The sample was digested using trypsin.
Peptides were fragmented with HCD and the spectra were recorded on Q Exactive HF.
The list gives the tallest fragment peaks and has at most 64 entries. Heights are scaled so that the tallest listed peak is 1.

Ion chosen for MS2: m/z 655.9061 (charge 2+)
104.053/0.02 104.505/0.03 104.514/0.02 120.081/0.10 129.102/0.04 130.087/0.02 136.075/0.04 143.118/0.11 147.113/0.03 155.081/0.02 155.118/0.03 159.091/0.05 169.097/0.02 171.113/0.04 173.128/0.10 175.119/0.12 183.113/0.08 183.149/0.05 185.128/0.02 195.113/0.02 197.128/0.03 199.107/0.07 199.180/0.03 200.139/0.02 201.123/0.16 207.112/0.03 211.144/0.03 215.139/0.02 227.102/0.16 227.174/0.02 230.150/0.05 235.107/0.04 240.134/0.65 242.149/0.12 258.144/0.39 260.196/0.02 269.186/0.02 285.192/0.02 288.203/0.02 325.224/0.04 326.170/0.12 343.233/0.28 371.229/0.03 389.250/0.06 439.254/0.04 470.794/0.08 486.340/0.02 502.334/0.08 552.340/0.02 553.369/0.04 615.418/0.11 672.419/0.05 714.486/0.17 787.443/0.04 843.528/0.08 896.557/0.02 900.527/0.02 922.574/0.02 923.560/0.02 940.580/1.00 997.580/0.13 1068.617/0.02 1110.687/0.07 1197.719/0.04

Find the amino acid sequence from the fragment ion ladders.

The neutral mass of the precursor (m/z 655.9061, 2+) is 1309.798 Da.

y-ion series, C-terminus onward, starting at 19.018 (water plus a proton):
y1 175.119: +156.101 = R
y2 288.203: +113.084 = L/I
y3 389.250: +101.047 = T
y4 502.334: +113.084 = L/I
y5 615.418: +113.084 = L/I
y6 714.486: +99.068 = V
y7 843.528: +129.042 = E
y8 940.580: +97.052 = P
y10 1110.687: +170.107 = perhaps A + V, or G + L/I (order unknown)
y11 1197.719: +87.032 = S
Last y ion to whole peptide (MH+): 113.09 = L/I

b series (read from the N-terminus; start 1.007, a proton):
b2 201.123: +200.116 = perhaps L/I + S, or T + V (order unknown)
b3 258.144: +57.021 = G
b4 371.229: +113.085 = L/I

LSGLPEVLLTLR, calculated mass 1309.797 Da, is the peptide that was matched. Caveat: nothing in these steps tells L from I.

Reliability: 0.99
Interpreted peaks: int(GL-CO) at 143.118 | int(GL) at 171.113 | a2 at 173.128 | y1 at 175.119 | b2-H2O at 183.113 | int(LP-CO) at 183.149 | int(LT-H2O) at 197.128 | int(PE-CO) at 199.107 | int(LL-CO) at 199.180 | b2 at 201.123 | int(LP) at 211.144 | int(LT) at 215.139 | int(PE) at 227.102 | int(LL) at 227.174 | a3 at 230.150 | b3-H2O at 240.134 | b3 at 258.144 | y2 at 288.203 | int(PEV) at 326.170 | a4 at 343.233 | b4 at 371.229 | y3 at 389.250 | int(LPEV) at 439.254 | y8++ at 470.794 | y4 at 502.334 | int(PEVLL) at 552.340 | y5 at 615.418 | y6 at 714.486 | y7 at 843.528 | y8-NH3 at 923.560 | y8 at 940.580 | y10 at 1110.687 | y11 at 1197.719